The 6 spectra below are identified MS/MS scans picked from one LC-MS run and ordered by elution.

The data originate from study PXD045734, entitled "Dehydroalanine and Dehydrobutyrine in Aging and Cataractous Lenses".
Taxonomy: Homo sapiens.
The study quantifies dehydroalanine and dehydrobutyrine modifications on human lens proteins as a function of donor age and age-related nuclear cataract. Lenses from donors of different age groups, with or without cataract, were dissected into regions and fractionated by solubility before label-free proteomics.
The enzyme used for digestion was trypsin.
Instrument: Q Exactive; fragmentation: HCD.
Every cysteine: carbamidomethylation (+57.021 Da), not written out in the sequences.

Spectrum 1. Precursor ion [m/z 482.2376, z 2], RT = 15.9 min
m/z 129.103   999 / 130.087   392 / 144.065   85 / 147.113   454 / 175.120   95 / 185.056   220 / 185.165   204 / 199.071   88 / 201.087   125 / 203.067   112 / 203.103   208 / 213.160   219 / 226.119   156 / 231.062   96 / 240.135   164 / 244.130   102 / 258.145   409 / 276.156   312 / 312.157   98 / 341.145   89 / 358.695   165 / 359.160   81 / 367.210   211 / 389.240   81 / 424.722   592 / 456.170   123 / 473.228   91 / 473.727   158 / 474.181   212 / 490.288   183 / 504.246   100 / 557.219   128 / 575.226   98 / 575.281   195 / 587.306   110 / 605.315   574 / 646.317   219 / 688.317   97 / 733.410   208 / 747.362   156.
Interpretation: DDKDTIEK
How sure: 99%
Other contenders: none in contention
Peak annotations:
y1-H2O 129.103
y7 2+ 424.722
y5 605.315
y1 147.113
y2-H2O 258.145
y1-NH3 130.087
y2 276.156
b4 474.181
y6 2+ 367.210
y6 733.410
y4 490.288
y6-NH3 2+ 358.695
parent-NH3 2+ 473.727
b5-H2O 557.219
b4-H2O 456.170
a2 203.067
y5-H2O 587.306
int. DK 244.130
b5 575.226
b6 688.317
b2 231.062
parent-H2O 2+ 473.228
b3-H2O 341.145
b3 359.160
y3 389.240

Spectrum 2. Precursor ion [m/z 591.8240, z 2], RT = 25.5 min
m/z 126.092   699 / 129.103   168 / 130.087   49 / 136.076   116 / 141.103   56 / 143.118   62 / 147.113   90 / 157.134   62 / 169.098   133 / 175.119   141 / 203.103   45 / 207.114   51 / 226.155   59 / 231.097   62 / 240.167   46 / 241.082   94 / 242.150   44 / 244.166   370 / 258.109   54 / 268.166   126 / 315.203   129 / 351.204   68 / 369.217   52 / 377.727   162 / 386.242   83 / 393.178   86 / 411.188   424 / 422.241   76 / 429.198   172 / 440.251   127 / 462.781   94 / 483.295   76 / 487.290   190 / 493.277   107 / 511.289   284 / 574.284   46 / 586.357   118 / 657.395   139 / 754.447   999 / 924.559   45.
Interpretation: EEK(ac)PAVTAAPK
How sure: 99%
Other contenders: none in contention
Peak annotations:
y8 754.447
imm. K(ac)-NH3 126.092
b3-H2O 411.188
y2 244.166
int. PAVTAA 511.289
y5 487.290
b3 429.198
y1-H2O 129.103
y8 2+ 377.727
y7 657.395
int. PA 169.098
y3 315.203
int. PAVTA 440.251
int. K(ac)P 268.166
y6 586.357
b2-H2O 241.082
y9 2+ 462.781
y1 147.113
y4 386.242
a2 231.097
imm. K(ac) 143.118
y2-H2O 226.155
int. PA-CO 141.103
y4-NH3 369.217
y1-NH3 130.087
y9 924.559

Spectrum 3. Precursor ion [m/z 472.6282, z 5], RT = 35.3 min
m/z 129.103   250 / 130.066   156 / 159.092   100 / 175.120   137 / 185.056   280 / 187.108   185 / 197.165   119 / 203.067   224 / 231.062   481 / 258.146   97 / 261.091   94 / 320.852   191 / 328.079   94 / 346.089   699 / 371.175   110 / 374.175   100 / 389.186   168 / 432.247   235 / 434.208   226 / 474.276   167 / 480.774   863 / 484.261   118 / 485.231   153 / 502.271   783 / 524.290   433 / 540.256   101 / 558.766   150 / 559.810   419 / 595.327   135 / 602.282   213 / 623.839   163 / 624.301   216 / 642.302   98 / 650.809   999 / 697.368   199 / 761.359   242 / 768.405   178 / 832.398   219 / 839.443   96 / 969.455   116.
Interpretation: KMEIIDDDVPSFHAHGYQEK
How sure: 90%
Other contenders: none in contention
Peak annotations:
y11 2+ 650.809
b4 502.271
int. DDD 346.089
int. DD 231.062
y1-H2O 129.103
y6 761.359
y11 3+ 434.208
int. DD-CO 203.067
y7 832.398
y5 624.301
y10 2+ 602.282
b3 389.186
a4 474.276
y8 2+ 485.231
y9 2+ 558.766
b4-H2O 484.261
y8 969.455
b3-H2O 371.175
int. PSFHA 540.256
int. MEI 374.175
y11-NH3 2+ 642.302
y2-H2O 258.146
int. ME 261.091

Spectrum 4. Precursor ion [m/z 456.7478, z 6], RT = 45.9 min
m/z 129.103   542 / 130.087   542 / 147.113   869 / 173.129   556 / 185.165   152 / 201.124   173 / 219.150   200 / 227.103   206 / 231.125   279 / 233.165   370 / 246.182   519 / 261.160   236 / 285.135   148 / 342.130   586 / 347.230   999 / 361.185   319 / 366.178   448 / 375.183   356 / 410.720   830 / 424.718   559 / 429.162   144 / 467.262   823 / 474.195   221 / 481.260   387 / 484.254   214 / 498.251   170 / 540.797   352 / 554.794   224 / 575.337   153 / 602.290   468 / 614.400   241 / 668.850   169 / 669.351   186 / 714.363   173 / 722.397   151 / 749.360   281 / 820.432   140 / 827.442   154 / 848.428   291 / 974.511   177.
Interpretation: SDRDKFVIFLDVKHFSPEDLTVK
How sure: 99%
Other contenders: none in contention
Peak annotations:
y3 347.230
y1 147.113
y12 3+ 467.262
int. PED 342.130
b7 2+ 424.718
int. TV-CO 173.129
y1-H2O 129.103
y1-NH3 130.087
y2 246.182
b5 602.290
b6-H2O 2+ 366.178
b8 2+ 481.260
int. IF-CO 233.165
b6 2+ 375.183
b7 848.428
b6 749.360
int. IF 261.160
b9 2+ 554.794
b4 474.195
int. PE 227.103
b11 2+ isotope 669.351
int. TV 201.124
b11 2+ 668.850
y5 575.337
int. HF 285.135
int. SPED 429.162
a7 820.432

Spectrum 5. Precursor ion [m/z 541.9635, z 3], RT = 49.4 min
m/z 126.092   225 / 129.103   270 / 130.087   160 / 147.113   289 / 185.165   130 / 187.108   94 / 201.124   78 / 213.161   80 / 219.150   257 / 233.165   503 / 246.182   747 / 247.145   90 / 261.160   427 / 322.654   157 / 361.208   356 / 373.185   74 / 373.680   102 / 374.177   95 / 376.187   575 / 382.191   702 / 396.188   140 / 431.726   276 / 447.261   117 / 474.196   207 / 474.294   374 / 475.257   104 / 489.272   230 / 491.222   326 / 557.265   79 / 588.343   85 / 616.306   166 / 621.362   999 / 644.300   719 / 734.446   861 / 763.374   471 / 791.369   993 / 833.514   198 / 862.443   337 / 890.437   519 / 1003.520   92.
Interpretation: SDRDK(ac)FVIFLDVK
How sure: 99%
Other contenders: none in contention
Peak annotations:
y5 621.362
b6 791.369
y6 734.446
y2 246.182
b5 644.300
int. FLD 376.187
b7 890.437
int. IF-CO 233.165
a6 763.374
int. IF 261.160
y4 474.294
y3 361.208
a7 862.443
y1 147.113
y1-H2O 129.103
int. FV-CO 219.150
int. IFLD 489.272
imm. K(ac)-NH3 126.092
b4 474.196
y7 833.514
a5 616.306
y1-NH3 130.087
b5 2+ 322.654
b6 2+ 396.188
int. VI-CO 185.165
int. FLDV 475.257
b8 1003.520
int. FV 247.145
int. VI 213.161
int. DRDK(ac) 557.265

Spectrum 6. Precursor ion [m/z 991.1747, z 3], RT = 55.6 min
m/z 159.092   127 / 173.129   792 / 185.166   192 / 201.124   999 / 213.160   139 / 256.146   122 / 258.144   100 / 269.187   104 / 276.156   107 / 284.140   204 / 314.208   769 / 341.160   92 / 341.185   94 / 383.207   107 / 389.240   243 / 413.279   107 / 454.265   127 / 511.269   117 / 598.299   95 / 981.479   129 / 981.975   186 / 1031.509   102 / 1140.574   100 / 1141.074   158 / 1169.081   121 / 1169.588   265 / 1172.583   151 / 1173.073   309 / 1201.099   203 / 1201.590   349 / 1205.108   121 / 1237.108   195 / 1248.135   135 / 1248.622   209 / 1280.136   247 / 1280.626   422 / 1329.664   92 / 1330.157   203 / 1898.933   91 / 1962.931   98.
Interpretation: SIIVSAGPWVAFEQSNFRGEM(ox)FILEK
How sure: 90%
Other contenders: none in contention
Peak annotations:
b2 201.124
a2 173.129
b3 314.208
y20 2+ isotope 1201.590
y22 2+ 1280.136
y3 389.240
int. PW 284.140
y20 2+ 1201.099
y23 2+ isotope 1330.157
int. IV-CO 185.166
y16 2+ isotope 981.975
y19 2+ 1172.583
int. IV 213.160
y22-CH4SO 2+ 1248.135
y16 2+ 981.479
imm. W 159.092
int. PW-CO 256.146
b4 413.279
int. PWV 383.207
y2 276.156
y2-H2O 258.144
y23 2+ 1329.664
int. GPW 341.160